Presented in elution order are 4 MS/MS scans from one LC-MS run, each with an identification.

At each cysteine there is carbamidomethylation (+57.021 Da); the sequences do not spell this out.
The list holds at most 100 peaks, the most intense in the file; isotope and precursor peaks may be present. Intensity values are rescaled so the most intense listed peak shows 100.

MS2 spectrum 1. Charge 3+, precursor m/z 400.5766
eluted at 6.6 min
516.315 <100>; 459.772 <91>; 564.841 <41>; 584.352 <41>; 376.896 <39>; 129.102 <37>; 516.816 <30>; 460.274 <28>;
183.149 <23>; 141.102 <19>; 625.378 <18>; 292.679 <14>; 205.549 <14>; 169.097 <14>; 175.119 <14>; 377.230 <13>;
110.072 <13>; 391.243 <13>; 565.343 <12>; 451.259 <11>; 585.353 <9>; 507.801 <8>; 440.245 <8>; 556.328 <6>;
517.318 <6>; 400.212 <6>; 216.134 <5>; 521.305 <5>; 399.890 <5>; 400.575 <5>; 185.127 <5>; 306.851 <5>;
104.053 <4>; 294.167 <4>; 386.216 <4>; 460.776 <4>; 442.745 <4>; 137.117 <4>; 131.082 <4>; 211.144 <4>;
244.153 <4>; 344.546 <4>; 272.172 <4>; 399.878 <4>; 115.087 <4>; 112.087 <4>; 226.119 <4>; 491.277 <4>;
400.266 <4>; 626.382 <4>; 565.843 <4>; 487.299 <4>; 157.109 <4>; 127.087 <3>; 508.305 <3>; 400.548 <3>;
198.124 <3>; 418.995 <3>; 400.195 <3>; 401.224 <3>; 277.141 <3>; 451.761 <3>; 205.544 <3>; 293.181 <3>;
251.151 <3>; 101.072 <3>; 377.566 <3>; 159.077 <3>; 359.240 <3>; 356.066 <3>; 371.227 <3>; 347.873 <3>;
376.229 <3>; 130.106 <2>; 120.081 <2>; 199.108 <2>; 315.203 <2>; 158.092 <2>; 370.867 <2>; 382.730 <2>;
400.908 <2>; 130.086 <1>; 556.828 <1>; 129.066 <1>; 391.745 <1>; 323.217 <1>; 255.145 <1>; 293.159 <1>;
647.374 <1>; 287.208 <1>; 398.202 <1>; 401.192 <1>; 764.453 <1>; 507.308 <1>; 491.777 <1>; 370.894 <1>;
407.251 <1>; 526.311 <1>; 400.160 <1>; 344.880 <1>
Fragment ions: 175.119: y1, 272.172: y2, 625.378: y5, 391.243: y6(2+), 459.772: y7(2+), 306.851: y7(3+), 516.315: y8(2+), 344.546: y8(3+), 564.841: y9(2+), 376.896: y9(3+), 169.097: b2, 157.109: y1-H2O, 158.092: y1-NH3, 255.145: y2-NH3, 764.453: y6-NH3, 382.730: y6-NH3(2+), 451.259: y7-NH3(2+), 507.801: y8-NH3(2+), 556.328: y9-NH3(2+), 141.102: a2, 400.575: precursor(3+), 183.149: internal PL-CO, 198.124: internal PQ-CO, 211.144: internal PL, 226.119: internal PQ, 251.151: internal LH, 294.167: internal HR, 407.251: internal LHR, 101.072: Imm-Q, 110.072: Imm-H, 112.087: Imm-R-NH3, 344.880: y8(3+) M+1, 377.230: y9(3+) M+1, 377.566: y9(3+) M+2, 391.745: y6(2+) M+1, 400.908: precursor(3+) M+1, 451.761: y7-NH3(2+) M+1, 460.274: y7(2+) M+1, 460.776: y7(2+) M+2, 508.305: y8-NH3(2+) M+1, 516.816: y8(2+) M+1, 517.318: y8(2+) M+2, 556.828: y9-NH3(2+) M+1, 565.343: y9(2+) M+1, 565.843: y9(2+) M+2, 626.382: y5 M+1
Rank 1: APLHRPQKPR (99%)
Theoretical neutral mass: 1198.7047 Da; Backbone bonds with an ion: 7 of 9

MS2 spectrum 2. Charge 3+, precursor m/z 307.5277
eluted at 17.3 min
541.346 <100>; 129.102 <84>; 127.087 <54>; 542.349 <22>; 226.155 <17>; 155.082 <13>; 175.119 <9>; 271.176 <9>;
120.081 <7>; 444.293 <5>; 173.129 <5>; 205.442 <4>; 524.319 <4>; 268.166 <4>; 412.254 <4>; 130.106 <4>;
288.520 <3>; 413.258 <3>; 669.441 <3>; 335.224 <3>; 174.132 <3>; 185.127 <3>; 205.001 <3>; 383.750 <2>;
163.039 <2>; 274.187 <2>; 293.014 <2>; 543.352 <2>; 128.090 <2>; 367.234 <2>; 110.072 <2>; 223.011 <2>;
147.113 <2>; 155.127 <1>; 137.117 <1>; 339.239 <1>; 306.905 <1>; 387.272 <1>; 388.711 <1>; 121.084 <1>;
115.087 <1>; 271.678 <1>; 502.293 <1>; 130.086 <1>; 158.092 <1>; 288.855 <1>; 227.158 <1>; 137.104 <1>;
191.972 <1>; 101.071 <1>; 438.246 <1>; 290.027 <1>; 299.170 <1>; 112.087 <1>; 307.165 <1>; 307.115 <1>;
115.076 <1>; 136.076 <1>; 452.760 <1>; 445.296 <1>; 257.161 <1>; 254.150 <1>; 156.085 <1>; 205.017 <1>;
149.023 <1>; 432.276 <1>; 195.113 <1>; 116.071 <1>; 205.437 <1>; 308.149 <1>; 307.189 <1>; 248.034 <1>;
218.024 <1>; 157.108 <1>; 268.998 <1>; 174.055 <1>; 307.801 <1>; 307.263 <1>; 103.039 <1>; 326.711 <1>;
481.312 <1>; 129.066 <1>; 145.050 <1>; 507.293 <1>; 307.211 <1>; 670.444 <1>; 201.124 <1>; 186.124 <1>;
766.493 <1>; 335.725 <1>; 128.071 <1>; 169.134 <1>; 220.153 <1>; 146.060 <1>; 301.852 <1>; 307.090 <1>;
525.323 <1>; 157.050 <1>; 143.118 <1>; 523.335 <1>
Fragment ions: 175.119: y1, 274.187: y2, 387.272: y3, 444.293: y4, 541.346: y5, 271.176: y5(2+), 669.441: y6, 335.224: y6(2+), 766.493: y7, 383.750: y7(2+), 432.276: y8(2+), 288.520: y8(3+), 155.082: b2, 157.108: y1-H2O, 158.092: y1-NH3, 257.161: y2-NH3, 524.319: y5-NH3, 326.711: y6-NH3(2+), 127.087: a2, 301.852: precursor-NH3(3+), 195.113: internal PP, 226.155: internal PK, 268.166: internal PGL, 367.234: internal PGLV, 112.087: Imm-R-NH3, 128.090: a2 M+1, 156.085: b2 M+1, 227.158: internal PK M+1, 271.678: y5(2+) M+1, 288.855: y8(3+) M+1, 335.725: y6(2+) M+1, 445.296: y4 M+1, 525.323: y5-NH3 M+1, 542.349: y5 M+1, 543.352: y5 M+2, 670.444: y6 M+1
Rank 1: GPPKPGLVR (99%)
Theoretical neutral mass: 919.5603 Da; Backbone bonds with an ion: 8 of 8

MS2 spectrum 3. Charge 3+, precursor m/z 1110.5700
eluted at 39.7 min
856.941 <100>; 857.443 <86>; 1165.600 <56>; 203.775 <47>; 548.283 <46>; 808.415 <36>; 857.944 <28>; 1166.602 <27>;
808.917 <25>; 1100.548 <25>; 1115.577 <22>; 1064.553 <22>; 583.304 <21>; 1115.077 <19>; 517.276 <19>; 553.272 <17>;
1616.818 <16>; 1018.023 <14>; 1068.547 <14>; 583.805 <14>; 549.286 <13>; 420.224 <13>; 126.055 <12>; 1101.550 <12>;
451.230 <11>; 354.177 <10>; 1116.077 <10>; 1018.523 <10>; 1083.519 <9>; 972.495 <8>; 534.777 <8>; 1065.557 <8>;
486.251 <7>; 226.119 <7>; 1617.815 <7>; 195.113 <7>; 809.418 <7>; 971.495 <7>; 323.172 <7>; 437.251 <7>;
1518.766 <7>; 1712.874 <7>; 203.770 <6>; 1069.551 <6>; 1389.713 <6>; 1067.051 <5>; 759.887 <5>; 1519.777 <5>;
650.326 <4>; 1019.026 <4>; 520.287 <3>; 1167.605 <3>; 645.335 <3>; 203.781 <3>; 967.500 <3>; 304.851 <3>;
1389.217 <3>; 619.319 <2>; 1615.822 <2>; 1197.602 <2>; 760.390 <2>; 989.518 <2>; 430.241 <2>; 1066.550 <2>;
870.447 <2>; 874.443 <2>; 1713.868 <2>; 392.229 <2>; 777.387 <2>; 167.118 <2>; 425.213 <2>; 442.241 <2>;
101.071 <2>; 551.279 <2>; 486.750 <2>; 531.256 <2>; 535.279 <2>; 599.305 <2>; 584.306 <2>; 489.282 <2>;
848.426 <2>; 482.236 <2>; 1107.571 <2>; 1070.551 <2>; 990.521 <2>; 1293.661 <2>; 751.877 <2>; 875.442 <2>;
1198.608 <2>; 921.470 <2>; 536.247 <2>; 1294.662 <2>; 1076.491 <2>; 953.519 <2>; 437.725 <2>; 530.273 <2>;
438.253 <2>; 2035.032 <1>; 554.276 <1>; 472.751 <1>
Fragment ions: 430.241: y4, 777.387: y7, 874.443: y8, 437.725: y8(2+), 971.495: y9, 486.251: y9(2+), 1068.547: y10, 534.777: y10(2+), 1165.600: y11, 583.304: y11(2+), 1293.661: y12, 1518.766: y14, 759.887: y14(2+), 1615.822: y15, 808.415: y15(2+), 1712.874: y16, 856.941: y16(2+), 2035.032: y19, 1018.023: y19(2+), 1115.077: y21(2+), 425.213: b4, 553.272: b5, 650.326: b6, 972.495: b9, 1100.548: b10, 1197.602: b11, 1616.818: b15, 848.426: y16-NH3(2+), 536.247: b5-NH3, 1083.519: b10-NH3, 167.118: internal PP-CO, 195.113: internal PP, 226.119: internal PQ, 323.172: internal QPP, 354.177: internal PQQ, 420.224: internal QPPP, 451.230: internal QQPP, 482.236: internal PQQQ, 517.276: internal PPPPQ, 548.283: internal PPPQQ, 645.335: internal PPPQQP, 101.071: Imm-Q, 486.750: y9(2+) M+1, 535.279: y10(2+) M+1, 549.286: internal PPPQQ M+1, 554.276: b5 M+1, 583.805: y11(2+) M+1, 584.306: y11(2+) M+2, 760.390: y14(2+) M+1, 808.917: y15(2+) M+1, 809.418: y15(2+) M+2, 857.443: y16(2+) M+1, 857.944: y16(2+) M+2, 875.442: y8 M+1, 1018.523: y19(2+) M+1, 1019.026: y19(2+) M+2, 1069.551: y10 M+1, 1070.551: y10 M+2, 1101.550: b10 M+1, 1115.577: y21(2+) M+1, 1116.077: y21(2+) M+2, 1166.602: y11 M+1, 1167.605: y11 M+2, 1198.608: b11 M+1, 1294.662: y12 M+1, 1519.777: y14 M+1, 1617.815: b15 M+1, 1713.868: y16 M+1
Rank 1: APQQQPPPQQPPPPQPPPQQPPPPPSYSPAR via the M+1 peak (90%)
Theoretical neutral mass: 3327.6789 Da; Backbone bonds with an ion: 17 of 30

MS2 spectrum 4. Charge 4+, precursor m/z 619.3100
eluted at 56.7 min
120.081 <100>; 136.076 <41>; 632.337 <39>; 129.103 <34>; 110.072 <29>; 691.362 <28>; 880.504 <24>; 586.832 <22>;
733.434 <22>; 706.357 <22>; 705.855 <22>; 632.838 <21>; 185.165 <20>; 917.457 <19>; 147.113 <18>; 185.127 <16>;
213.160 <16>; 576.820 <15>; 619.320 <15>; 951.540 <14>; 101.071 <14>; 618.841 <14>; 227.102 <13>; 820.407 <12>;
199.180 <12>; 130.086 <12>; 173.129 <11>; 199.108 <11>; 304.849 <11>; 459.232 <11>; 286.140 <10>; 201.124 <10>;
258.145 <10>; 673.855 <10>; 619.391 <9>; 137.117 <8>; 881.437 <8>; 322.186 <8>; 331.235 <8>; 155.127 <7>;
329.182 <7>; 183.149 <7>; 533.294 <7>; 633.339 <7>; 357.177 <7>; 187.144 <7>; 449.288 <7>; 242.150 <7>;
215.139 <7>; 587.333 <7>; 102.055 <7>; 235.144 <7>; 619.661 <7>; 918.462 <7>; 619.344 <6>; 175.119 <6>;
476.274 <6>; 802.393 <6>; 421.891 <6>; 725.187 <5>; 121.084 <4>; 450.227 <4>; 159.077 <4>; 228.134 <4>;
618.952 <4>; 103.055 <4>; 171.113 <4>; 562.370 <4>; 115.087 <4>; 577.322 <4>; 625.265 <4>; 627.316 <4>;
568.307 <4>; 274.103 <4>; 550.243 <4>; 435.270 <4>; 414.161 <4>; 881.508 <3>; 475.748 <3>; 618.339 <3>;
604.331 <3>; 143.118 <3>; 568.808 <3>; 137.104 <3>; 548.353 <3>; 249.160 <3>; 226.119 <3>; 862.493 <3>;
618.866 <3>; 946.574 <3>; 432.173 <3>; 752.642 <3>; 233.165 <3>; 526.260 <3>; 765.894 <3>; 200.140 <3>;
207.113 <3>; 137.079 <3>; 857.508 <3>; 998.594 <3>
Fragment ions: 147.113: y1, 331.235: y3, 533.294: y5, 604.331: y6, 691.362: y7, 820.407: y8, 917.457: y9, 459.232: y9(2+), 213.160: b2, 449.288: b4, 562.370: b5, 862.493: b7, 568.307: b9(2+), 632.337: b10(2+), 421.891: b10(3+), 705.855: b11(2+), 129.103: y1-H2O, 130.086: y1-NH3, 258.145: y5-H2O(2+), 802.393: y8-H2O, 450.227: y9-H2O(2+), 185.165: a2, 159.077: internal SA, 185.127: internal AI, 199.108: internal PE-CO, 227.102: internal PE, 274.103: internal ASD, 101.071: Imm-Q, 102.055: Imm-E, 110.072: Imm-H, 120.081: Imm-F, 136.076: Imm-Y, 121.084: Imm-F M+1, 137.079: Imm-Y M+1, 568.808: b9(2+) M+1, 632.838: b10(2+) M+1, 633.339: b10(2+) M+2, 706.357: b11(2+) M+1, 918.462: y9 M+1
Rank 1: LVVHLYHLCQM[Oxidation]FPESASDAIK (99%)
Theoretical neutral mass: 2473.2134 Da; Backbone bonds with an ion: 14 of 20

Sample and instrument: Taxonomy: Homo sapiens. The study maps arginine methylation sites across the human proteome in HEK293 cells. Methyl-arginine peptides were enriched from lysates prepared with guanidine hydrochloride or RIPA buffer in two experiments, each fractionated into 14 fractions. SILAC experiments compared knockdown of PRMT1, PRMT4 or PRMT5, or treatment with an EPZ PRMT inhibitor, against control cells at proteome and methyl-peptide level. Sample details: strain: HEK293; material: cells; method: SILAC labelling; fraction: 04. Protein digestion was performed with trypsin. Ion dissociation was performed by HCD.